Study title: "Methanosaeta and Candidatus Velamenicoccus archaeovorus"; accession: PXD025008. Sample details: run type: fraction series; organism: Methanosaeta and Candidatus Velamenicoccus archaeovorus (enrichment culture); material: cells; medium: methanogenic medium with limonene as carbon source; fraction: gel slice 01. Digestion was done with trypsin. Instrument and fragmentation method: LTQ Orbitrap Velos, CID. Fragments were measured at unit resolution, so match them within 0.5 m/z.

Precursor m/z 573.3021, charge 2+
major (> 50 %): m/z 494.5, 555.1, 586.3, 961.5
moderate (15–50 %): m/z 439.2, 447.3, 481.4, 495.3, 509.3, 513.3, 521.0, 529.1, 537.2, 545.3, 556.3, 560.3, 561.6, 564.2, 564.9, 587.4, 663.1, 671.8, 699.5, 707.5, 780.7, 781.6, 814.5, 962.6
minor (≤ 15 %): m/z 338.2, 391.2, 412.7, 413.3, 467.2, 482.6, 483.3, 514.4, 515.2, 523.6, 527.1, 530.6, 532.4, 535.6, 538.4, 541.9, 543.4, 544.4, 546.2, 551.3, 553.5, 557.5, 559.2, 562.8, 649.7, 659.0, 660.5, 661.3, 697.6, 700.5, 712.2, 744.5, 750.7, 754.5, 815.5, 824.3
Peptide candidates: {"LAFDIFTYR": "firm, 99%"}
Elemental formula: C56H80N12O14 | Explained intensity: 35% | Bonds covered: 6 of 8 | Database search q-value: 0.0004 | Precursor neutral mass: 1144.590 Da | Residues the ladder does not order: L1-A2, Y8-R9
Ion assignments: y2 at 338.2, y3 at 439.2, y4 at 586.3, y5 at 699.5, y6 at 814.5, y7 at 961.5, y7^2 at 481.4, b4 at 447.3, b5 at 560.3, b6 at 707.5, prec-18^2 at 564.2, y4 M+1 at 587.4, y6 M+1 at 815.5, y7 M+1 at 962.6